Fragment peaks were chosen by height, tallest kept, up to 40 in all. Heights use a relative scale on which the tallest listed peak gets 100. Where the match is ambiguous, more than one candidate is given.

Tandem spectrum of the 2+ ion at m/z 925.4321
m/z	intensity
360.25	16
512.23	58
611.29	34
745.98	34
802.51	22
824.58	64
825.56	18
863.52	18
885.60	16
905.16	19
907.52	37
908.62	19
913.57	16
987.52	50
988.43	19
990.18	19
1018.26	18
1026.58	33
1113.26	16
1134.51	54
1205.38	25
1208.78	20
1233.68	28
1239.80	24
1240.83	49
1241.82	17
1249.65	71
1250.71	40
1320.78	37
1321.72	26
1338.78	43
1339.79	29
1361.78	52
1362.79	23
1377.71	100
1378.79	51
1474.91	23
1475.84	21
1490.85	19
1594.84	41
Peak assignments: y4 (512.23); y5 +V (611.29); y7 +NV (824.58); y8 +Y (987.52); y9 +F (1134.51); y10 +D (1249.65); y11 +A (1320.78); y12 +G (1377.71); y13 +L (1490.85); y13^2 (745.98); y14^2 +I (802.51); b3 +MDI (360.25); b8 (863.52); b9 +Y (1026.58); b11 +NV (1239.80); b12 +V (1338.78); y7 iso1 (825.56); y8 iso1 (988.43); y10 iso1 (1250.71); b12 iso1 (1339.79); y12 iso1 (1378.79)
Top candidate: MDILGADFYNVVSM(+15.99)MK
Est. probability: 55%
Close rivals: MDILGADFYNVVSMM(+15.99)K (confidence 40%)
The peaks do not settle the modification site.
Measured neutral mass: 1848.850 Da

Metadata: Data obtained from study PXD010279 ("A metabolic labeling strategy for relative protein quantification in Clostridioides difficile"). Sample from Clostridioides difficile 630. Experimental condition: strain: 630Δerm; material: cells; extract: cytosolic protein fraction; medium: brain heart infusion (BHI) complex medium; time: late exponential phase; internal standard: 15N-labelled cells grown on 15N-CDCM. Cleaved with trypsin. Acquired on LTQ Orbitrap Velos with CID. Low-resolution MS/MS; allow 0.5 m/z on fragment masses.